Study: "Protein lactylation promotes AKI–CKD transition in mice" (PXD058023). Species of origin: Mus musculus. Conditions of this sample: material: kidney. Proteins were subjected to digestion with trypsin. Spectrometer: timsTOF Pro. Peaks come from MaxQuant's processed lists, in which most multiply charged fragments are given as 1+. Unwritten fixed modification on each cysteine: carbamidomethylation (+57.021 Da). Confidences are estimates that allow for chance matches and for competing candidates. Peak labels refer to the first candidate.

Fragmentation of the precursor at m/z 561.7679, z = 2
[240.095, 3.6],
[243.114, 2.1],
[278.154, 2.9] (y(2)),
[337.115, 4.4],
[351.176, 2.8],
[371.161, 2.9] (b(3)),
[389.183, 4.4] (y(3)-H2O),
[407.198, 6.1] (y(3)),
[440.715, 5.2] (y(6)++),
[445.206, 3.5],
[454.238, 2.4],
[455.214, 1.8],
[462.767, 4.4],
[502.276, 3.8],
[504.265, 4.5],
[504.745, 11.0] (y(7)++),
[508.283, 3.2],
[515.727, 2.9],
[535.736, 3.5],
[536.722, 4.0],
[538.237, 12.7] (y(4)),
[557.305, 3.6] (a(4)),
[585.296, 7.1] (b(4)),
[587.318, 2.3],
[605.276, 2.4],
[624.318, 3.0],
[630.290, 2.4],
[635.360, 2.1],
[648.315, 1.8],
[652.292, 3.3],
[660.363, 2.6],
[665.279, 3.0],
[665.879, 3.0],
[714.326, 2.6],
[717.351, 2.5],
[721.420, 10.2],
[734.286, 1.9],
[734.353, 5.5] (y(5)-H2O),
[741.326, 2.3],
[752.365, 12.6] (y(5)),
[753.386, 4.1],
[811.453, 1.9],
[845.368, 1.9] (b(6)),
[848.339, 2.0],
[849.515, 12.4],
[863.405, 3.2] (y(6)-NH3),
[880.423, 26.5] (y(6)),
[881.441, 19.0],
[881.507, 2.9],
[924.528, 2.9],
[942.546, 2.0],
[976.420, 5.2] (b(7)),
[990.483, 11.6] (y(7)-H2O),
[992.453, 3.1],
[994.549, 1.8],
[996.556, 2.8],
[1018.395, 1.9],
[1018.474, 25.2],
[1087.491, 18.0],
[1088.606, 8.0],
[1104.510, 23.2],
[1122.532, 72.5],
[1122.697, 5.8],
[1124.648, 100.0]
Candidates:
1. NQQK[hydroxyisobutyryl]MEMK (confidence 0.90)
Mods: hydroxyisobutyrylation on K4; Formula: C45H79N13O16S2; Error: +0.3 ppm; Explained intensity: 23%; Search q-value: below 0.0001; Source protein: Metastasis-associated protein MTA2 (Mta2, Q9R190); Position in protein: 170-177; Residues the ladder does not order: none